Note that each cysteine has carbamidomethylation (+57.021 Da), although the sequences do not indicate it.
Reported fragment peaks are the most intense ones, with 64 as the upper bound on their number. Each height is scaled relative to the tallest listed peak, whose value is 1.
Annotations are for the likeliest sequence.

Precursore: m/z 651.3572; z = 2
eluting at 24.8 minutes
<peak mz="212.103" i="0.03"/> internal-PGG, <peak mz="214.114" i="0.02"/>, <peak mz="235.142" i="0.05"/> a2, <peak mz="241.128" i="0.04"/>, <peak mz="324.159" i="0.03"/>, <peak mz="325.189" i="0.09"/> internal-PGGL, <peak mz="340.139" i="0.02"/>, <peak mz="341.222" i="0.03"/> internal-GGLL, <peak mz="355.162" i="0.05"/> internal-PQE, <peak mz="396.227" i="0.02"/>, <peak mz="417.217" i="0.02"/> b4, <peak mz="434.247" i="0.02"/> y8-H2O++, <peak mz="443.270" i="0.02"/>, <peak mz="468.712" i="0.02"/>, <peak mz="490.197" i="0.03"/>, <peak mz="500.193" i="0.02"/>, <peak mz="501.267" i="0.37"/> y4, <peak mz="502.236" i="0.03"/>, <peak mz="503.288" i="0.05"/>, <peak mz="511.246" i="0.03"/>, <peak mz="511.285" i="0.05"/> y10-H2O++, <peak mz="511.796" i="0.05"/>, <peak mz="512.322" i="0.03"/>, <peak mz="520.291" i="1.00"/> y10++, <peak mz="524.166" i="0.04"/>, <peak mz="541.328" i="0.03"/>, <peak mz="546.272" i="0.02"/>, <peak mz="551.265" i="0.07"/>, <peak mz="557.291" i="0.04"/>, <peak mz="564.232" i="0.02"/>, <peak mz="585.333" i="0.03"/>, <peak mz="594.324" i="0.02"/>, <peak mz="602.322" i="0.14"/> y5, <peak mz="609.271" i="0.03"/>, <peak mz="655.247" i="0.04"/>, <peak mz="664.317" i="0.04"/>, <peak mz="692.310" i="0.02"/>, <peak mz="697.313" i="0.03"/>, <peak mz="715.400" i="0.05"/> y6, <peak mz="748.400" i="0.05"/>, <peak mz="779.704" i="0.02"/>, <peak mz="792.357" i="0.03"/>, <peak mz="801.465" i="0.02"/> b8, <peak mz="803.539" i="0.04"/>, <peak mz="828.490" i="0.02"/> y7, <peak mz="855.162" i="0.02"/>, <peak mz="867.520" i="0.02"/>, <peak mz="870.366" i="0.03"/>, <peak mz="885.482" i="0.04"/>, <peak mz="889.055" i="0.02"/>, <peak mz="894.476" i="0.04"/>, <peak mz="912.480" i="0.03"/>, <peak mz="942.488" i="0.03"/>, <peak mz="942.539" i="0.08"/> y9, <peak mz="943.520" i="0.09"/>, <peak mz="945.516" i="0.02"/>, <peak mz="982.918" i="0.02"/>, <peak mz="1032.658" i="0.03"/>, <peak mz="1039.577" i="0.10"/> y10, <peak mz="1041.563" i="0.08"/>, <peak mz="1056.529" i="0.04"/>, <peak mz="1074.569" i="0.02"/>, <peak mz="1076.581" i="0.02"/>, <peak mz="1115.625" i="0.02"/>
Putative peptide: VYPGGLLTPQEK (0.99)
Modifications: none; Formula: C60H96N14O18; Calculated monoisotopic mass: 1300.7027 Da; Mass error: -2.2 ppm; Explained intensity: 58%; Backbone bonds with an ion: 7 of 11

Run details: Organism: Ovis aries. Protease used: trypsin. Which instrument? timsTOF Pro.